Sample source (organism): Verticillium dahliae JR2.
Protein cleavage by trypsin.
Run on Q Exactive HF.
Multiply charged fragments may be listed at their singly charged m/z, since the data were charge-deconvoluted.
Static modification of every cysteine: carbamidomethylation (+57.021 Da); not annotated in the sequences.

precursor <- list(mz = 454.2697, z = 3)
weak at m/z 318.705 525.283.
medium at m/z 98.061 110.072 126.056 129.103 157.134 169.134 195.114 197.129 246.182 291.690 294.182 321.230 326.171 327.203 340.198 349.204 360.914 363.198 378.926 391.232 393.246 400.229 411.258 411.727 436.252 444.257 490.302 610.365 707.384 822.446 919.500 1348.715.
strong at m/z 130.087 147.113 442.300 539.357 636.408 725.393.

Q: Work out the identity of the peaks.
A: 636.408 -> y6; 539.357 -> y5; 147.113 -> y1; 442.300 -> y4; 725.393 -> b6; 130.087 -> y1-17; 129.103 -> y1-18; 919.500 -> b8; 326.171 -> int PLD; 246.182 -> y2; 400.229 -> b3; 195.114 -> int PP; 391.232 -> int PPPV; 610.365 -> b5; 411.727 -> b7^2; 197.129 -> int PV; 294.182 -> int PPV; 822.446 -> b7; 169.134 -> int PV-28; 707.384 -> b6-18; 490.302 -> int PPPVV; 363.198 -> b6^2; 318.705 -> y6^2

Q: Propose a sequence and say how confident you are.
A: DRKPLDPPPVVK
P(correct): 0.99

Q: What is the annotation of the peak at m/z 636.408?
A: m/z 636.408 is y6: the last 6 residues (PPPVVK), charge 1+.

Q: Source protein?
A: Velvet domain-containing protein (VDGE_30472, A0A444RU40), residues 46 to 57.

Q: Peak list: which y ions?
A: y1, y2, y4, y5 and y6.